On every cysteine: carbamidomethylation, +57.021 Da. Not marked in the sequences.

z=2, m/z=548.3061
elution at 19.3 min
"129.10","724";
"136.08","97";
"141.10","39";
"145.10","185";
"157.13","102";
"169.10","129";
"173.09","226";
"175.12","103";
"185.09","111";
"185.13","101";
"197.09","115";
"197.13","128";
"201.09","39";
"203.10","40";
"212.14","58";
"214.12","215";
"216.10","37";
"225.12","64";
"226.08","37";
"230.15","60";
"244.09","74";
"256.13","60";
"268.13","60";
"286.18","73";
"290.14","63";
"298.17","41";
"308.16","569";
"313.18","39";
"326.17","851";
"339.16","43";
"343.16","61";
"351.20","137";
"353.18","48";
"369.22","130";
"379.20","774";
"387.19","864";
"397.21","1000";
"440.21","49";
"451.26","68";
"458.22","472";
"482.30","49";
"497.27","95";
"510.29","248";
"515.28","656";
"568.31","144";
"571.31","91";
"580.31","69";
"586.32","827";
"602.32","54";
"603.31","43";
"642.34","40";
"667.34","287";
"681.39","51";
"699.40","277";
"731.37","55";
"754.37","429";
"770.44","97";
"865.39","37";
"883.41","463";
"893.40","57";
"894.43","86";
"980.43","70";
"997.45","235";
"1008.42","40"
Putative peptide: DALSKAIYSK
Probability correct: 75%
Alternatives: other (confidence 25%)
Neutral mass: 1094.598 Da
Peaks accounted for:
397.21	y3
510.29	y4
387.19	b4
515.28	b5
586.32	b6
699.40	b7
129.10	y1-H2O
379.20	y3-H2O
497.27	b5-H2O
568.31	b6-H2O
681.39	b7-H2O
136.08	imm. Y

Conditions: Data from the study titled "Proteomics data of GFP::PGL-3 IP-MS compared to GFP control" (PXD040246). The material is from Caenorhabditis elegans. The sample: material: embryos; treatment: heat stress (26 °C); extract: GFP-Trap immunoprecipitation. Protease: trypsin. Run on Orbitrap Exploris 480, fragmented with HCD.